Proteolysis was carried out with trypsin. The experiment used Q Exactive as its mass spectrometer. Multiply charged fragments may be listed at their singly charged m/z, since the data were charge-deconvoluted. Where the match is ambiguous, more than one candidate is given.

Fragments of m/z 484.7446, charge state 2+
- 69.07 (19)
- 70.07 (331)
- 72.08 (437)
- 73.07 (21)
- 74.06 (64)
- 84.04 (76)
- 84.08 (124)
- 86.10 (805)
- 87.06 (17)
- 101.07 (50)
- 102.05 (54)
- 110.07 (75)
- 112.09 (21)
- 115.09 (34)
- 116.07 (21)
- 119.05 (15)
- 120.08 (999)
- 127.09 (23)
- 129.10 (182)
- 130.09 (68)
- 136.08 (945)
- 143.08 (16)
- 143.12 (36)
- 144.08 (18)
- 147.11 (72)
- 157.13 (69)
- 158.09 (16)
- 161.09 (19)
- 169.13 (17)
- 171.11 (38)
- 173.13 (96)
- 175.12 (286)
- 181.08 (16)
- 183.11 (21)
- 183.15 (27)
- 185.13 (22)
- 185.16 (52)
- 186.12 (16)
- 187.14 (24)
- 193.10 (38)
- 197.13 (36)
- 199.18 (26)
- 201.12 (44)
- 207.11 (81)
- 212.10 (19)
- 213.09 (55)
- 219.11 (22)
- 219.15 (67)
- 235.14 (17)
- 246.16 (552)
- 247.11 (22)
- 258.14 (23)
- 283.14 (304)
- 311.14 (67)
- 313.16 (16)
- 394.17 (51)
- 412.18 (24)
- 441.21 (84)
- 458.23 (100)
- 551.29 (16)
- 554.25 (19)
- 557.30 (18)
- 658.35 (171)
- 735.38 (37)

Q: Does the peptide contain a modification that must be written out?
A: No reportable modification.

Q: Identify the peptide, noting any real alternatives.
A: {"FYTVPDAR": "fairly high"}

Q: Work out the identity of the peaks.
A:
* 70.07 = imm. P
* 72.08 = imm. V
* 74.06 = imm. T
* 112.09 = imm. R-NH3
* 120.08 = imm. F
* 136.08 = imm. Y
* 158.09 = y1-NH3
* 169.13 = VP-CO internal
* 173.13 = TV-CO internal
* 175.12 = y1
* 183.11 = TV-H2O internal
* 197.13 = VP internal
* 201.12 = TV internal
* 213.09 = PD internal
* 246.16 = y2
* 283.14 = a2
* 311.14 = b2
* 394.17 = b3-H2O
* 412.18 = b3
* 441.21 = y4-NH3
* 458.23 = y4
* 557.30 = y5
* 658.35 = y6

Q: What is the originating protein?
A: Cation/acetate symporter (CDV28_1227, A0A521G0M0), residues 267 to 274.